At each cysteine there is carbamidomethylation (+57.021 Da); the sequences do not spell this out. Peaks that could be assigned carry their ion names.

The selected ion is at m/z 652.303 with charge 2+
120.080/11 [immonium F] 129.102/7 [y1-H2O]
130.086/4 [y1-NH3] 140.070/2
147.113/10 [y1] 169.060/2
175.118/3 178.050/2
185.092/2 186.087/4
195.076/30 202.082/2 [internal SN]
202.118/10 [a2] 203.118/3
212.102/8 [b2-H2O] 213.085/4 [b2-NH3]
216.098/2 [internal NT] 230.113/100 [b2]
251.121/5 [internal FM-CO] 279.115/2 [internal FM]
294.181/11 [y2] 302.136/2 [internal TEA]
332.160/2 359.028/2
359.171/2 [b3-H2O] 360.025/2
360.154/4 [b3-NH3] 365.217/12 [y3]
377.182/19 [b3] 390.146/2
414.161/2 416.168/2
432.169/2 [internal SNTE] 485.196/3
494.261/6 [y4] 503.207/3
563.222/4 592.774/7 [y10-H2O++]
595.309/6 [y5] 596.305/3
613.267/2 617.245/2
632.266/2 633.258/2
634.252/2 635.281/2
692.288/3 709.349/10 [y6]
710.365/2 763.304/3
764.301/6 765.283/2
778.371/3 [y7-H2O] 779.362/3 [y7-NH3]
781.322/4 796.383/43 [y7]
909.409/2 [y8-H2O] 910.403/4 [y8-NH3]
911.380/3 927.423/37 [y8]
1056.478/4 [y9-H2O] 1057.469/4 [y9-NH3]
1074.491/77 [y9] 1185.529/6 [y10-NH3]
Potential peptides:
- TQFMSNTEAFK | 0.99
Monoisotopic mass: 1302.5914 Da; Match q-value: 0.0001; Taxon: Dicentrarchus labrax; Measured neutral mass: 1302.591 Da; Order taken from the database: T1-Q2

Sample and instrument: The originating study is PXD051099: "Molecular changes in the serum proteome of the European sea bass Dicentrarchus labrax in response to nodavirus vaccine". Sample from Dicentrarchus labrax. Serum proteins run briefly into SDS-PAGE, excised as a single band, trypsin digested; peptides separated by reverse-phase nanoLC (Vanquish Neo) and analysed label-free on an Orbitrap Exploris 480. Proteins were digested with trypsin. Analysis was carried out on Orbitrap Exploris 480.